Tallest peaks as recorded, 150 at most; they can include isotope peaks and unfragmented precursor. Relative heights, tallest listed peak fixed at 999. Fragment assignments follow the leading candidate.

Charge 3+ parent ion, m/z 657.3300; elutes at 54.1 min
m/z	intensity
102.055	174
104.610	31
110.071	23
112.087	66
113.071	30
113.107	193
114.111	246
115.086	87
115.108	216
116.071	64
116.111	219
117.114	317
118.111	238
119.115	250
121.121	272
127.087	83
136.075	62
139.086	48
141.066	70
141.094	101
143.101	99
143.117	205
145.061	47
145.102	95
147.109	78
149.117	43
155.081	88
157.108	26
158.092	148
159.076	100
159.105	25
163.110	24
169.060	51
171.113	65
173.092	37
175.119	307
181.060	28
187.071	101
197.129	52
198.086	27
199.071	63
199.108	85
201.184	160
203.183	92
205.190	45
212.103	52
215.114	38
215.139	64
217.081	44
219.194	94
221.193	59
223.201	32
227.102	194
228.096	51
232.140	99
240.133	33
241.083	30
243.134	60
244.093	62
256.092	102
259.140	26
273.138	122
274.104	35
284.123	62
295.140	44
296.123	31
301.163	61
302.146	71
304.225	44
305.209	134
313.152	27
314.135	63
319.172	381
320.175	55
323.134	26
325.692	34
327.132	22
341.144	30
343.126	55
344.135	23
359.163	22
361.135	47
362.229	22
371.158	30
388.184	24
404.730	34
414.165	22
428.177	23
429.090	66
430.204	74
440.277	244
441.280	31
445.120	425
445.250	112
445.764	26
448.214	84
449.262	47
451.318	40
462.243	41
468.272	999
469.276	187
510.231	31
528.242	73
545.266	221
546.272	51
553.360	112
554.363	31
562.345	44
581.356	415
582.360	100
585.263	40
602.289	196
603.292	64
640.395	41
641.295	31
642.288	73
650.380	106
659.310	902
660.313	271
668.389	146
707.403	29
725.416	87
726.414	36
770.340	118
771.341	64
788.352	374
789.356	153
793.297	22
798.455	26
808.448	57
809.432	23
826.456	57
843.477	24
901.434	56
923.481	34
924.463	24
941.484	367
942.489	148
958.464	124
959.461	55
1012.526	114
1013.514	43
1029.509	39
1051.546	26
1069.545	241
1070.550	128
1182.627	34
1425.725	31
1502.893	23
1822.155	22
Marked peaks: y1+ (175.119) | y2+ (232.140) | y3+ (319.172) | y4+ (448.214) | y5+ (545.266) | y5++ (273.138) | y6+ (602.289) | y7+ (659.310) | y8+ (788.352) | y9+ (901.434) | y10+ (958.464) | y11+ (1029.509) | b1+ (468.272) | b2+ (581.356) | b3+ (668.389) | b4+ (725.416) | b5+ (826.456) | b6+ (941.484) | b7+ (1012.526) | b8+ (1069.545) | b9+ (1182.627) | b12+ (1425.725) | y1-H2O+ (157.108) | y1-NH3+ (158.092) | y2-NH3+ (215.114) | y3-H2O+ (301.163) | y3-NH3+ (302.146) | y4-H2O+ (430.204) | y5-NH3+ (528.242) | y6-NH3+ (585.263) | y7-H2O+ (641.295) | y7-NH3+ (642.288) | y8-H2O+ (770.340) | b3-H2O+ (650.380) | b4-H2O+ (707.403) | b5-H2O+ (808.448) | b6-H2O+ (923.481) | b8-H2O+ (1051.546) | a1+ (440.277) | a2+ (553.360) | a3+ (640.395) | a5+ (798.455) | int GP-CO (127.087) | int GT-H2O (141.066) | int GL-CO (143.117) | int SG (145.061) | int GP (155.081) | int GT (159.076) | int GL (171.113) | int DA (187.071) | int TD-H2O (199.071) | int PE-CO (199.108) | int GGP (212.103) | int LE-CO (215.139) | int TD (217.081) | int PE (227.102) | int LE (243.134) | int DAG (244.093) | int GTD-H2O (256.092) | int GTD (274.104) | int GPE (284.123) | int PES-H2O (296.123) | int PES (314.135) | int EGGP (341.144) | int SGTD (361.135) | int GPES (371.158) | immonium E (102.055) | immonium R-NH3 (112.087) | immonium Y (136.075) | whole tag (305.209) | reporter ion (113.107) | reporter ion (114.111) | reporter ion (115.108) | reporter ion (116.111) | reporter ion (117.114) | reporter ion (118.111) | reporter ion (119.115) | reporter ion (121.121) | y3+ M+1 (320.175) | a1+ M+1 (441.280) | b1+ M+1 (469.276) | y5+ M+1 (546.272) | a2+ M+1 (554.363) | b2+ M+1 (582.360) | y6+ M+1 (603.292) | y7+ M+1 (660.313) | b4+ M+1 (726.414) | y8-H2O+ M+1 (771.341) | y8+ M+1 (789.356) | b6+ M+1 (942.489) | y10+ M+1 (959.461) | b7+ M+1 (1013.514) | b8+ M+1 (1070.550)
Likeliest peptide: [iTRAQ8plex]-YLSGTDAGLEGGPESGR [99%]
Modifications: an iTRAQ 8-plex tag on the N-terminus; Molecular formula: C76[13C]7H132N23[15N]O31; Error: -0.7 ppm; Intensity explained: 81%; Source protein: BUD13 homolog (Bud13, Q4QQU1); Protein positions: 16-32

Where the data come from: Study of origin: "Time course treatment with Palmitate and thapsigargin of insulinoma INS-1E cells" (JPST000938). Biological source: Rattus rattus. Sample conditions: material: INS-1E insulinoma cells; strain: INS-1E. Protein digestion was performed with trypsin. The instrument in this experiment was LTQ Orbitrap Velos; ions were fragmented by HCD.